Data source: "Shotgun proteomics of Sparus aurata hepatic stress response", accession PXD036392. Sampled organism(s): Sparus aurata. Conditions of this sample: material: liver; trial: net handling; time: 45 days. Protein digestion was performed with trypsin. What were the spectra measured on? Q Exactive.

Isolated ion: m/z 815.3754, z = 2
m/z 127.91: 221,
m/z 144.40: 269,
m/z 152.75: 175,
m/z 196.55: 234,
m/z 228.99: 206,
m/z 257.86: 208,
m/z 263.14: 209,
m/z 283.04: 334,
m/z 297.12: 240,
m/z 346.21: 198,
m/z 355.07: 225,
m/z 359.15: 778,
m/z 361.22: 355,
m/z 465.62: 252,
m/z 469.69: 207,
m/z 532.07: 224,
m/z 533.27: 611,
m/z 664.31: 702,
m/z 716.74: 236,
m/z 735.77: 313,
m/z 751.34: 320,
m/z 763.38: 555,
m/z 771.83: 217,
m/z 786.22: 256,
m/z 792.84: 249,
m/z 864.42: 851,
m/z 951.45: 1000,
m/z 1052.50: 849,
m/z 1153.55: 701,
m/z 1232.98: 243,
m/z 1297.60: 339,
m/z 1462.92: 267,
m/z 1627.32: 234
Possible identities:
- ASSSGSTTSTVMGDSVR, probability 99%
Precursor error: +3.1 ppm
Cleavages seen: 9 of 16
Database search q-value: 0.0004
Taxon: Sparus aurata
Stretches of unproven order: A1-S4, G5-S6, G13-D14, S15-R17
Assignments: 361.22 [y3]; 533.27 [y5]; 664.31 [y6]; 763.38 [y7]; 864.42 [y8]; 951.45 [y9]; 1052.50 [y10]; 1153.55 [y11]; 1297.60 [y13]; 359.15 [GDSV internal]